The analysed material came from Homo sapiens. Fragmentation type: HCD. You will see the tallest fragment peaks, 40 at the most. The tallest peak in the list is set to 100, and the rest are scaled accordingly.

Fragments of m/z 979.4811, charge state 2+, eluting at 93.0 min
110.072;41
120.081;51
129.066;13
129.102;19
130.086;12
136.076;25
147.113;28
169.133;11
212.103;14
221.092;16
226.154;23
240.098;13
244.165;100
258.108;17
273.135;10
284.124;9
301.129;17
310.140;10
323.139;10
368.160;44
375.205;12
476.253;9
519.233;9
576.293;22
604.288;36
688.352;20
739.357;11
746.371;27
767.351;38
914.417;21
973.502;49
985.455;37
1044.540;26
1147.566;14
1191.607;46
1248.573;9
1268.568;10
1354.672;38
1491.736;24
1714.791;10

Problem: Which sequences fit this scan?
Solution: GYFVHYFAPEGLTTMPK
Chance of being right: 0.99

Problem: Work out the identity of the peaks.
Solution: Imm-H at 110.072; Imm-F at 120.081; y1-18 at 129.102; y1-17 at 130.086; Imm-Y at 136.076; y1 at 147.113; b2 at 221.092; y2-18 at 226.154; y2 at 244.165; int(HY-28) at 273.135; int(PEG) at 284.124; int(HY) at 301.129; b3 at 368.160; y3 at 375.205; y4 at 476.253; int(HYFA) at 519.233; a5 at 576.293; b5 at 604.288; a6 at 739.357; y13^2+ at 746.371; b6 at 767.351; b7 at 914.417; y9 at 973.502; b8 at 985.455; y10 at 1044.540; y11 at 1191.607; b11 at 1268.568; y12 at 1354.672; y13 at 1491.736; b15 at 1714.791